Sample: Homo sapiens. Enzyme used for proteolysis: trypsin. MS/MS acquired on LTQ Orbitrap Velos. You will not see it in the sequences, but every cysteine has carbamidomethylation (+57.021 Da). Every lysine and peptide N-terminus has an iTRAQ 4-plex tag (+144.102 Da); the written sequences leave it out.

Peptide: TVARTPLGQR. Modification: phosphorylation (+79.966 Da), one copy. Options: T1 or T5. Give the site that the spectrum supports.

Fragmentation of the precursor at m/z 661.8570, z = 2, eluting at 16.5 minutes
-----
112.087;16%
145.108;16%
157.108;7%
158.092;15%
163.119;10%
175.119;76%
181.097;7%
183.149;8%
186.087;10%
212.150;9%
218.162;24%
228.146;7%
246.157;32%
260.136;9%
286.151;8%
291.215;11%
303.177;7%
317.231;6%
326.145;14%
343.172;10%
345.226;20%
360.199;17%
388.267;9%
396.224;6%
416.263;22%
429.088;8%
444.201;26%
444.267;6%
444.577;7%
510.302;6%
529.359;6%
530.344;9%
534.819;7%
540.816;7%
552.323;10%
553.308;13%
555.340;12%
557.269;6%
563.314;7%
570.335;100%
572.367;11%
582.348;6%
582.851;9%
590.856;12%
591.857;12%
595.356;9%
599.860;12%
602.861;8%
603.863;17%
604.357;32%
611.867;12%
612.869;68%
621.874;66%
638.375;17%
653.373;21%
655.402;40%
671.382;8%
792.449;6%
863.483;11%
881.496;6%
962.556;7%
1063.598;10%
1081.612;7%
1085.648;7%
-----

The position is T5, as in TVART[+79.9663]PLGQR. A fit to b1 at 246.157, b2 at 345.226 and b3 at 416.263 is obtained with T5 and not with T1.

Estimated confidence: 99%
Labelled peaks: imm R-17 = 112.087, whole tag = 145.108, y1-18 = 157.108, y1-17 = 158.092, y1 = 175.119, internal-GQ = 186.087, a1 = 218.162, internal-AR = 228.146, b1 = 246.157, y2-17 = 286.151, y2 = 303.177, a2 = 317.231, y3-17 = 343.172, b2 = 345.226, y3 = 360.199, a3 = 388.267, internal-PLGQ = 396.224, b3 = 416.263, y5-17 = 553.308, b4-17 = 555.340, y5 = 570.335, b4 = 572.367, p-98^2+ = 612.869, y6-98 = 653.373, b5-98 = 655.402